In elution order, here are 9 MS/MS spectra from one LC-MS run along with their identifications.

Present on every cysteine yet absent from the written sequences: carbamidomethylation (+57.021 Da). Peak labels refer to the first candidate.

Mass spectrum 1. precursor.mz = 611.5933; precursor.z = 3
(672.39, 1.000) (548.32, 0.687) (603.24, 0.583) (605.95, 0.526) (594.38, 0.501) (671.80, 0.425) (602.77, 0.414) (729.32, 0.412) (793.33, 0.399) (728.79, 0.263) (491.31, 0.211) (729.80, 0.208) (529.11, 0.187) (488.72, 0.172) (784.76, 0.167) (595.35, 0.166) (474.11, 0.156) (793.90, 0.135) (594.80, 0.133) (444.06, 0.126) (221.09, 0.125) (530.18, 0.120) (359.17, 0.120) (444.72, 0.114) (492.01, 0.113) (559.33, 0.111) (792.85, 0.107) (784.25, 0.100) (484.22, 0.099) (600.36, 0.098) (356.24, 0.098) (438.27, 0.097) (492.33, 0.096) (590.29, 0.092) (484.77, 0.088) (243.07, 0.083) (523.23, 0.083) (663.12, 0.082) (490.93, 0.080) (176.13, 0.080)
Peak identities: 221.09 = a2, 359.17 = b3-H2O or b6^2+, 474.11 = b4-NH3 or b9^2+, 491.31 = b4, 529.11 = y14^3+, 605.95 = prec-H2O^3+, 671.80 = y12^2+, 728.79 = y13^2+, 793.33 = y14^2+
Ranked matches:
#1 FTQNPEGGDYGHHMSR [fairly confident, 90%]
Molecular formula: C77H109N25O26S | Protein's organism: Prymnesium parvum

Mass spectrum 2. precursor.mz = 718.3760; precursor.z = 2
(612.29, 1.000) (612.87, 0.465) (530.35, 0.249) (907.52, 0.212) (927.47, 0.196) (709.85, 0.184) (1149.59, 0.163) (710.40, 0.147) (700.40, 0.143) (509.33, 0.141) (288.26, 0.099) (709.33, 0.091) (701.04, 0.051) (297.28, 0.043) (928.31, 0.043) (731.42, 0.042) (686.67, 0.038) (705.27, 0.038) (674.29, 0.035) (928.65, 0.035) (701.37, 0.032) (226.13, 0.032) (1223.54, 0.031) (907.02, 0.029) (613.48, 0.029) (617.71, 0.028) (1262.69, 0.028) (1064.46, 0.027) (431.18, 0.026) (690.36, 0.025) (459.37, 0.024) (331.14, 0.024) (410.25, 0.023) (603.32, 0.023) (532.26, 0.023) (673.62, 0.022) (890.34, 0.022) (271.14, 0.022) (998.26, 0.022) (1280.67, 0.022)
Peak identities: 410.25 = a4, 509.33 = b5, 530.35 = y4, 612.29 = y12^2+, 674.29 = y6, 705.27 = b7, 709.33 = prec-H2O^2+, 731.42 = y7, 927.47 = y9, 928.31 = y9 13C, 1223.54 = y12
Ranked matches:
#1 VLPQAPVGGSPEER [confident, 99%]
Molecular formula: C62H102N18O21 | Protein's organism: Prymnesium parvum

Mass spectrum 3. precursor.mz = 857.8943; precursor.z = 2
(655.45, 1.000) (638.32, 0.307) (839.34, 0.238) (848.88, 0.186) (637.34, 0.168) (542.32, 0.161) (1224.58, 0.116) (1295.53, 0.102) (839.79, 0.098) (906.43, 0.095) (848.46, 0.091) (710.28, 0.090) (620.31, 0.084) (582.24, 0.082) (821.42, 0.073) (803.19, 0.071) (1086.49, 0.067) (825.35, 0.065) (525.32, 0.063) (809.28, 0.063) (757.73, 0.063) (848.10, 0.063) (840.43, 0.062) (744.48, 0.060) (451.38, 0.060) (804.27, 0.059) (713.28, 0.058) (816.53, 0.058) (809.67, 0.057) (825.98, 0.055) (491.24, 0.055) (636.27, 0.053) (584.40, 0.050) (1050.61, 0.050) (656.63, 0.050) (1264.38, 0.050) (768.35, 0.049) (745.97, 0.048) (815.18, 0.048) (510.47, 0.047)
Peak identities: 491.24 = b5, 582.24 = y5, 637.34 = a7, 710.28 = y6, 809.28 = y7, 848.88 = prec-H2O^2+, 906.43 = b9, 1050.61 = y9, 1224.58 = y11, 1295.53 = y12
Ranked matches:
#1 AGQYASSQIVQMSGCK [fairly confident, 90%]
Molecular formula: C70H115N21O25S2 | Protein's organism: Prymnesium parvum

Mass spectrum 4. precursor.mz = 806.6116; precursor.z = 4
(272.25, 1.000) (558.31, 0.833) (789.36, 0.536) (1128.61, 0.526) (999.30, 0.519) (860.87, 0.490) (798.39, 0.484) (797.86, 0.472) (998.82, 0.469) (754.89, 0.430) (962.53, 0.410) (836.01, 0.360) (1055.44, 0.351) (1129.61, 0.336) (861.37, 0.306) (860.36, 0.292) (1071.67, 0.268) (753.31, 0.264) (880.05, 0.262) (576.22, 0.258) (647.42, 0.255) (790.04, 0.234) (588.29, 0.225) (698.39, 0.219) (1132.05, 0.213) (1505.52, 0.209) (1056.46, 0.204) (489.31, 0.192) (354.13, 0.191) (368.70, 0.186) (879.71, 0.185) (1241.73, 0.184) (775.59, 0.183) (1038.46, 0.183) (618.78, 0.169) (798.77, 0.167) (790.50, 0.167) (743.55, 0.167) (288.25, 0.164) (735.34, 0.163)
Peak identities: 272.25 = y2, 489.31 = b4, 588.29 = b5, 753.31 = b13^2+, 836.01 = y22^3+, 860.87 = y15^2+, 879.71 = y23^3+, 962.53 = b8, 998.82 = y26^3+
Ranked matches:
#1 MVEEVMSRPETSQPDDQVYRPSM(+15.99)AGDPR [fairly confident, 90%]
Molecular formula: C132H211N39O49S3 | Protein's organism: Prymnesium parvum

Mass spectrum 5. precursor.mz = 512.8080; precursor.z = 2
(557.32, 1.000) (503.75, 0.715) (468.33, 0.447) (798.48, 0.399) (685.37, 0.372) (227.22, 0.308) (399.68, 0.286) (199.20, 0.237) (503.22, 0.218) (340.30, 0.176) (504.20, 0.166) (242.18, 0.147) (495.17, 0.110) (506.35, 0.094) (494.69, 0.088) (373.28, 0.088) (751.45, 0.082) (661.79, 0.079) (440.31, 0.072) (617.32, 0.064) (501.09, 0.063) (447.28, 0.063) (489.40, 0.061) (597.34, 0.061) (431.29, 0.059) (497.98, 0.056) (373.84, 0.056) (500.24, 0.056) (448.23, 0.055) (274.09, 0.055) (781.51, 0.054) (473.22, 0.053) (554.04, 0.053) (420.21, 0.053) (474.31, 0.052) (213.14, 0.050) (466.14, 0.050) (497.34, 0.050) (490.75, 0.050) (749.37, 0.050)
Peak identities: 199.20 = a2, 227.22 = b2, 274.09 = y2, 340.30 = b3, 399.68 = y7^2+, 440.31 = a4, 468.33 = b4, 503.75 = prec-H2O^2+, 557.32 = y5, 685.37 = y6, 751.45 = b7, 781.51 = y7-NH3, 798.48 = y7
Ranked matches:
#1 LLLQPGEVR [fairly confident, 95%]
Molecular formula: C46H81N13O13 | Protein's organism: Prymnesium parvum

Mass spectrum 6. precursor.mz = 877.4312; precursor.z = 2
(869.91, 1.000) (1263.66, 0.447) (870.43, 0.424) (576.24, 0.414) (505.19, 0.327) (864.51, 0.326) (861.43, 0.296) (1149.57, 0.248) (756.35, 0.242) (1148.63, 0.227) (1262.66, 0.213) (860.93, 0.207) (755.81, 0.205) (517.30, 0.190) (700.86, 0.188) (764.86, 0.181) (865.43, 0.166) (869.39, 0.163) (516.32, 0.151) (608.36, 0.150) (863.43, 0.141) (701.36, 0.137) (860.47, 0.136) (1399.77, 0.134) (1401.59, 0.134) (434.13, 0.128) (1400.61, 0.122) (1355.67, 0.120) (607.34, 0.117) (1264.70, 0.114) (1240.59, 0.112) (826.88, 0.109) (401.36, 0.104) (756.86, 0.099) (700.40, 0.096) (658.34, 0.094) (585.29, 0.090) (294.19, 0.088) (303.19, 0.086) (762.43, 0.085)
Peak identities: 401.36 = y3, 516.32 = y4, 607.34 = b5, 762.43 = y6, 863.43 = y7
Ranked matches:
#1 NIQHNGNITMDDIIR [fairly confident, 90%]
Molecular formula: C72H120N24O25S | Protein's organism: Prymnesium parvum

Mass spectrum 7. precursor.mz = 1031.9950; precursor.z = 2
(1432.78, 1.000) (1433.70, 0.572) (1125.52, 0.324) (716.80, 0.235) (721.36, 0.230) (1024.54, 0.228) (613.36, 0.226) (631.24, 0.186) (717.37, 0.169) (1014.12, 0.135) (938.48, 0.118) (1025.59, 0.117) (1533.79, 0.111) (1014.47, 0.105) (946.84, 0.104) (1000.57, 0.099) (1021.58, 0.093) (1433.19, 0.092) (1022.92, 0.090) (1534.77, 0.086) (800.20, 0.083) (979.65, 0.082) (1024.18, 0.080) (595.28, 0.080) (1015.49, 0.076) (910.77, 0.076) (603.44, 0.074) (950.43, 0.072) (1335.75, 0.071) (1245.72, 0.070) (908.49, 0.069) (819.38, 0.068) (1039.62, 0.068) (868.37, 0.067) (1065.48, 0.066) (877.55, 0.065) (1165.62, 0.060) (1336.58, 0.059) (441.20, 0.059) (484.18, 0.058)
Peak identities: 441.20 = b4-H2O, 603.44 = a6, 613.36 = b6-H2O, 631.24 = b6, 716.80 = y13^2+, 938.48 = b9, 1021.58 = b10-H2O, 1022.92 = prec-H2O^2+, 1024.54 = y9, 1025.59 = y9 13C, 1039.62 = b10, 1125.52 = y10, 1335.75 = y12, 1336.58 = y12 13C, 1432.78 = y13, 1533.79 = y14, 1534.77 = y14 13C
Ranked matches:
#1 ELESATPPLTPSQSEFSSR [fairly confident, 90%]
Molecular formula: C88H139N23O34 | Protein's organism: Prymnesium parvum

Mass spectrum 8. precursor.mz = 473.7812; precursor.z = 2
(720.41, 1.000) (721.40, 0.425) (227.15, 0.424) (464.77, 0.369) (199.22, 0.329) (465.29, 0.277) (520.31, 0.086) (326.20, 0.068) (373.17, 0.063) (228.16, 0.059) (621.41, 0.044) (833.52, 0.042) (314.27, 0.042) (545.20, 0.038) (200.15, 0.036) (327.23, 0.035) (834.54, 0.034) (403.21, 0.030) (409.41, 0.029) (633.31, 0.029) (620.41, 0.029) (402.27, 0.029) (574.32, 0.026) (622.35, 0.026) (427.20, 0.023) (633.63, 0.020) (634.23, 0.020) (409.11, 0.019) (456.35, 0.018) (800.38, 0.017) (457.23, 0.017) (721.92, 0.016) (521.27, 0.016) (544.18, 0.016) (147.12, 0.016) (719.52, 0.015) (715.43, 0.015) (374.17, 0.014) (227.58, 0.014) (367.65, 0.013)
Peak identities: 147.12 = y1, 199.22 = a2, 227.15 = b2, 314.27 = b3, 373.17 = y3, 374.17 = y3 13C, 427.20 = b4, 464.77 = prec-H2O^2+, 520.31 = y4, 521.27 = y4 13C, 574.32 = b5, 633.31 = y5, 720.41 = y6, 721.40 = y6 13C, 833.52 = y7
Ranked matches:
#1 ILSLFPEK [confident, 99%]
Molecular formula: C46H75N9O12 | Protein's organism: Prymnesium parvum

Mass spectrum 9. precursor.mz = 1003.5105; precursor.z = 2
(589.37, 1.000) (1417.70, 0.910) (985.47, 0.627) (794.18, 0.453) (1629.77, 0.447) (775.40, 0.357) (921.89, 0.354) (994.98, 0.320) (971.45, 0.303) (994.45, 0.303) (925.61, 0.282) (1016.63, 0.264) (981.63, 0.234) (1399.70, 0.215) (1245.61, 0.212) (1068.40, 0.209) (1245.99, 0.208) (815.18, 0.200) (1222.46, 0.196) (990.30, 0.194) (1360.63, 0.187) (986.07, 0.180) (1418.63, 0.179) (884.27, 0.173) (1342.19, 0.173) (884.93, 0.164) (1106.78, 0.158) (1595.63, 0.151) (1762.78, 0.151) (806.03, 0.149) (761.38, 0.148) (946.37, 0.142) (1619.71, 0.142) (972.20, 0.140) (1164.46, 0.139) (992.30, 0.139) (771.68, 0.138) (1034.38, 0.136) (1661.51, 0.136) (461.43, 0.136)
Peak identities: 589.37 = y5, 761.38 = b8, 775.40 = y6, 925.61 = y16^2+, 990.30 = b10, 994.98 = prec-H2O^2+, 1016.63 = y8, 1245.61 = y10, 1360.63 = y11, 1399.70 = b13-H2O, 1417.70 = b13, 1418.63 = b13 13C, 1762.78 = b16 or y15
Ranked matches:
#1 GVSTTSLDNDIKWPFTPK [fairly confident, 90%]
Molecular formula: C91H140N22O29 | Protein's organism: Prymnesium parvum

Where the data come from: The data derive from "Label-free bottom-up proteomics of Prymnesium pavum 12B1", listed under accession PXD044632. The sample was prepared from Prymnesium parvum. The sample: strain: 12B1; material: lyophilized cell pellet; extract: tryptic peptides (urea/SDS lysate). Digested with trypsin. The mass spectrometer used was Orbitrap Fusion, with CID as the fragmentation method. The fragment scans are low resolution (about ±0.5 m/z).